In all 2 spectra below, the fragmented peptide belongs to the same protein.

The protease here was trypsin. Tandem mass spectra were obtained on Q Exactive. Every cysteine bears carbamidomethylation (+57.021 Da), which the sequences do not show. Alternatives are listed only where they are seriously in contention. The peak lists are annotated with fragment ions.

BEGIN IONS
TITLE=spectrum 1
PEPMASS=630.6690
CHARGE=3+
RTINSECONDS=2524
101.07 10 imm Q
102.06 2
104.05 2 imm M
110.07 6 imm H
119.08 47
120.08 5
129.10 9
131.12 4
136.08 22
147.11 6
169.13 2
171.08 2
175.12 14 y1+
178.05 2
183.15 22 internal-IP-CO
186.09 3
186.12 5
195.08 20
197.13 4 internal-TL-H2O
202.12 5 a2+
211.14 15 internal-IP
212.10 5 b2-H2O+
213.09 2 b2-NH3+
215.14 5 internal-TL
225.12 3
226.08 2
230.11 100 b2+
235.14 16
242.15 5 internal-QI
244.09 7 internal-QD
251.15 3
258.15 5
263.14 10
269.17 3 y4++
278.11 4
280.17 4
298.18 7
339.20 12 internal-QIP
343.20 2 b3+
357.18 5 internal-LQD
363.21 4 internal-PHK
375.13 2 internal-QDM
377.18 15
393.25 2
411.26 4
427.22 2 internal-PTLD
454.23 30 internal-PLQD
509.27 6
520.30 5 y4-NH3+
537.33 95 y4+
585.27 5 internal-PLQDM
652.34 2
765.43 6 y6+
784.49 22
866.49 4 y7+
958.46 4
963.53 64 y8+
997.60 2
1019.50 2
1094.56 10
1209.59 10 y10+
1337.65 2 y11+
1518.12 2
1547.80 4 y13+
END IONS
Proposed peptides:
- TQIPLQDMPTLDPHKR (0.99)

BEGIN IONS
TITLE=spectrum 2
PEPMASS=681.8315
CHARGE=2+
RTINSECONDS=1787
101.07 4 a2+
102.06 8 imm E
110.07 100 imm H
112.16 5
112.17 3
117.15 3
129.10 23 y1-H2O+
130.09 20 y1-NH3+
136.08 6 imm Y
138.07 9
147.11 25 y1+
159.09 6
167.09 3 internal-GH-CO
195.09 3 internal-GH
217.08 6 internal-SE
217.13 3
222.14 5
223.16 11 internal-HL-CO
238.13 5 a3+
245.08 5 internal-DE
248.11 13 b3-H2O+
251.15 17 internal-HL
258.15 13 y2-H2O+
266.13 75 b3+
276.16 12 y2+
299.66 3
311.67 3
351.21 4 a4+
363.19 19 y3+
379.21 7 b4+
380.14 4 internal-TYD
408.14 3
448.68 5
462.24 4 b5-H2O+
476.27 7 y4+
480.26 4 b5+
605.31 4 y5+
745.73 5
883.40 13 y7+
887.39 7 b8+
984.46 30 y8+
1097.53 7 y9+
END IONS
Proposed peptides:
- AGHLTYDELSEK (0.99)

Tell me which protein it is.
Oxidoreductase (gltA, S5ZM04, Treponema pedis).

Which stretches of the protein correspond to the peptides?
AGHLTYDELSEK (11-22), TQIPLQDMPTLDPHKR (41-56).

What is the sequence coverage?
6% coverage, from 28 of 505 residues.